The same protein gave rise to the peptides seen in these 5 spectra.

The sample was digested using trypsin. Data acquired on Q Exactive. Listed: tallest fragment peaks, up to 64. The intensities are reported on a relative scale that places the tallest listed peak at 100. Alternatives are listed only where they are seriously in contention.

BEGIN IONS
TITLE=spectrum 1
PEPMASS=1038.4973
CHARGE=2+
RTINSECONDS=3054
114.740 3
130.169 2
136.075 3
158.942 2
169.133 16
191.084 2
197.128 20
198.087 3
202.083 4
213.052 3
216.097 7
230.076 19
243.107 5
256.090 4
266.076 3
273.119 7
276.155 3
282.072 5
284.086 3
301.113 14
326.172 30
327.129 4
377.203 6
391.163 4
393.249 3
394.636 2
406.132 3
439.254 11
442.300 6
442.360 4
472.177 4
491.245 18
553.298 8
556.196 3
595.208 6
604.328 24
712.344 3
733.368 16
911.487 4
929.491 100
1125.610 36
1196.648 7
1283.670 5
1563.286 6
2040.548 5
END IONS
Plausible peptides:
#1 NDAGNTGYSAPVPVELNTEK (confidence 99%)
Explained peaks:
Y immonium 136.075
internal PV-CO 169.133
internal PV 197.128
internal NT-H2O 198.087
a(2) 202.083
b(2)-NH3 213.052
internal NT 216.097
b(2) 230.076
internal AGN 243.107
a(3) 273.119
y(2) 276.155
b(3)-NH3 284.086
b(3) 301.113
internal PVE 326.172
y(3) 377.203
internal PVPV 393.249
internal PVEL 439.254
b(5) 472.177
y(4) 491.245
internal PVELN 553.298
b(6)-NH3 556.196
y(5) 604.328
y(6) 733.368
y(8)-H2O 911.487
y(8) 929.491
y(10) 1125.610
y(11) 1196.648
y(12) 1283.670

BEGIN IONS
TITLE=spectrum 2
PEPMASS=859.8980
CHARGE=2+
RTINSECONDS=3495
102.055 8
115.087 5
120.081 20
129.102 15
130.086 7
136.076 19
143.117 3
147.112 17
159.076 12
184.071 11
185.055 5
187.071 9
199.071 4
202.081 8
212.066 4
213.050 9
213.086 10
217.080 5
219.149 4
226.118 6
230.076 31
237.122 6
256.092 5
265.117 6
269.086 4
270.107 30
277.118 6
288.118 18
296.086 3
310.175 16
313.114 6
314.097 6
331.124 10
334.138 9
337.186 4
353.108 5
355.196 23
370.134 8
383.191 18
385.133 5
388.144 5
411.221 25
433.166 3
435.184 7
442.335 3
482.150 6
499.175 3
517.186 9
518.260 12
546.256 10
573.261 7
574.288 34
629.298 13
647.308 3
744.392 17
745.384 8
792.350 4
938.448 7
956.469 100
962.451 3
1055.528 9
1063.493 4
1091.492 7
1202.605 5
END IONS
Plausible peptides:
#1 NDTGEFVPDGIYTYK (confidence 99%)
Explained peaks:
E immonium 102.055
F immonium 120.081
y(1)-H2O 129.102
y(1)-NH3 130.086
Y immonium 136.076
y(1) 147.112
internal TG 159.076
internal GE 187.071
internal DT-H2O 199.071
a(2) 202.081
b(2)-H2O 212.066
b(2)-NH3 213.050
internal PD 213.086
internal DT 217.080
b(2) 230.076
internal YT-CO 237.122
internal YT 265.117
internal PDG 270.107
internal EF 277.118
internal TGE 288.118
y(2) 310.175
b(3)-H2O 313.114
b(3)-NH3 314.097
b(3) 331.124
internal GEF 334.138
b(4)-H2O 370.134
internal PDGI 383.191
b(4) 388.144
y(3) 411.221
internal TGEF 435.184
b(5)-H2O 499.175
b(5) 517.186
internal PDGIY 546.256
y(4) 574.288
y(6) 744.392
y(8)-H2O 938.448
y(8) 956.469
y(9) 1055.528
y(10) 1202.605

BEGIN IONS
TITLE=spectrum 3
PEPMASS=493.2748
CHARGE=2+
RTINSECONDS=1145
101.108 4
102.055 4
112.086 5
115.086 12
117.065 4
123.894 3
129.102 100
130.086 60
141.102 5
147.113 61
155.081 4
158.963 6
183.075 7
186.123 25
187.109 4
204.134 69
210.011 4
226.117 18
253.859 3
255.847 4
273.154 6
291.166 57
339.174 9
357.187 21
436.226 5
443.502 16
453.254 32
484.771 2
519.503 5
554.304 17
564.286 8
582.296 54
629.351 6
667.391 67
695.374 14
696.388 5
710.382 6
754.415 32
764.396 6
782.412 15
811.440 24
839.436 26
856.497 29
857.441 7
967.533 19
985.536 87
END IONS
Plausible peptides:
#1 EARPQLSGK (confidence 99%)
Explained peaks:
K immonium 101.108
a(1) 102.055
R-NH3 immonium 112.086
y(1)-H2O 129.102
y(1)-NH3 130.086
y(1) 147.113
b(2)-H2O 183.075
y(2)-H2O 186.123
y(2)-NH3 187.109
y(2) 204.134
internal PQ 226.117
y(3)-H2O 273.154
y(3) 291.166
b(3)-H2O 339.174
b(3) 357.187
b(4)-H2O 436.226
internal ARPQ 453.254
a(5) 554.304
b(5)-H2O 564.286
b(5) 582.296
a(6) 667.391
b(6) 695.374
a(7) 754.415
b(7)-H2O 764.396
b(7) 782.412
a(8) 811.440
b(8) 839.436
y(8) 856.497
prec 985.536

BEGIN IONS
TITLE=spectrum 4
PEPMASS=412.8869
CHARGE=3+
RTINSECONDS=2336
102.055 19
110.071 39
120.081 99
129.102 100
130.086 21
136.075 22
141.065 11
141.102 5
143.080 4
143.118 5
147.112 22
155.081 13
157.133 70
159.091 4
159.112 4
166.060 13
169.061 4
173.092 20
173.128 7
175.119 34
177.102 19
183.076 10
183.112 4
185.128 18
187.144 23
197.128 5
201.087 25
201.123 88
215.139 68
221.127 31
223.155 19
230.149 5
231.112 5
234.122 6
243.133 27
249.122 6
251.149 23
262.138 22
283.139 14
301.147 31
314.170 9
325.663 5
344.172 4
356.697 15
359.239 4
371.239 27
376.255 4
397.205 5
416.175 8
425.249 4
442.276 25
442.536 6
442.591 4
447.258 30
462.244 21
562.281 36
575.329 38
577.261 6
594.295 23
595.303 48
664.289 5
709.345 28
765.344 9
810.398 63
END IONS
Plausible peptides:
#1 IEAITFDGKDK (confidence 99%)
Explained peaks:
E immonium 102.055
F immonium 120.081
y(1)-H2O 129.102
y(1)-NH3 130.086
y(1) 147.112
a(2) 215.139
b(2) 243.133
y(2) 262.138
internal DGK 301.147
b(3) 314.170
internal DGKD 416.175
y(4) 447.258
y(8)²⁺ 462.244
y(5) 562.281
y(6) 709.345
y(7) 810.398

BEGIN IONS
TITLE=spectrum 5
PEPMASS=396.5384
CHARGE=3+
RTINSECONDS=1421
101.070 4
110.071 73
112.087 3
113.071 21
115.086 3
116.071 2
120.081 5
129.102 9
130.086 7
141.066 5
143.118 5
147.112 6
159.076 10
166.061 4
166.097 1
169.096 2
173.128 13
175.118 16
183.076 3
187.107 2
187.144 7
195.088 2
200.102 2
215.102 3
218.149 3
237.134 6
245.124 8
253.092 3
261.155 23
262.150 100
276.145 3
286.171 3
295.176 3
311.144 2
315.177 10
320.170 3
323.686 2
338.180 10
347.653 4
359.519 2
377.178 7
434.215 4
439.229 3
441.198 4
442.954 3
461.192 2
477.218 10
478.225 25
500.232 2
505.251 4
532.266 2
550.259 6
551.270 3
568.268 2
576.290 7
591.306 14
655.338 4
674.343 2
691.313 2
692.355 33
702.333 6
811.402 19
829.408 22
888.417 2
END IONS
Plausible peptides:
#1 GTTVHTITDSR (confidence 99%)
Explained peaks:
H immonium 110.071
R-NH3 immonium 112.087
b(2)-H2O 141.066
b(2) 159.076
y(1) 175.118
internal VH 237.134
y(2)-NH3 245.124
y(2) 262.150
internal TVH-H2O 320.170
internal TVH 338.180
y(3) 377.178
internal TTVH 439.229
y(4) 478.225
y(5) 591.306
y(6)-H2O 674.343
y(6) 692.355
y(7)-H2O 811.402
y(7) 829.408

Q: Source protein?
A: OmpA-like domain-containing protein (HMPREF9195_00885, A0AA87NSX2, Treponema medium).

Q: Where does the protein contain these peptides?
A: EARPQLSGK (401-409), NDTGEFVPDGIYTYK (542-556), GTTVHTITDSR (627-637), IEAITFDGKDK (638-648), NDAGNTGYSAPVPVELNTEK (776-795).

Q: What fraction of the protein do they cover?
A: The peptides cover 66 of the 1360 residues, i.e. 5%.